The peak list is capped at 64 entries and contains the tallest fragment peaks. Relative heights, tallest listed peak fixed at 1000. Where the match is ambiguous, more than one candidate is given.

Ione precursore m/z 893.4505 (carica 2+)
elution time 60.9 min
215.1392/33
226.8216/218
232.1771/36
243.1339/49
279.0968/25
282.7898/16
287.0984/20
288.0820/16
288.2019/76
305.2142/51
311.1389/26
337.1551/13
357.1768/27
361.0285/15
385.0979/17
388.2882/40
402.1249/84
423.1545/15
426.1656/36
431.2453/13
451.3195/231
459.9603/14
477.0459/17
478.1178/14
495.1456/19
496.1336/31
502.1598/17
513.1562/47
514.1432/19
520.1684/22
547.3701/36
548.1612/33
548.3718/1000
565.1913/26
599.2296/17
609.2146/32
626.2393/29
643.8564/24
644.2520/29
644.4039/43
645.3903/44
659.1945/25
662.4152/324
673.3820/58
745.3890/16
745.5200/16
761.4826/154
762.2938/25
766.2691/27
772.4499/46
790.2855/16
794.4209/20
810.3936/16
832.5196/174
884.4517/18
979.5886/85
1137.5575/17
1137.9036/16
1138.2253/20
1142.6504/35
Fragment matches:
y_1+: 451.3195
y_2+: 548.3718
y_3+: 662.4152
y_4+: 761.4826
y_5+: 832.5196
y_6+: 979.5886
y_7+: 1142.6504
b_2+: 243.1339
b_3+: 357.1768
b_6+: 644.2520
y_3-H2O+: 644.4039
y_3-NH3+: 645.3903
b_6-H2O+: 626.2393
b_7-NH3+: 790.2855
a_2+: 215.1392
prec-H2O++: 884.4517
int. DY: 279.0968
int. NGD: 287.0984
int. GDD: 288.0820
int. YF: 311.1389
int. NGDD: 402.1249
int. DYF: 426.1656
cleaved tag: 305.2142
Best hit: LENGDDYFAVNPK(tmtpro), probability 99%
Formula: C74[13C]7H121N17[15N]2O26
Intensity explained: 69%
Stretches of unproven order: L1-E2, G4-D6

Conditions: Proteins were subjected to digestion with trypsin. Instrument: Orbitrap Fusion Lumos.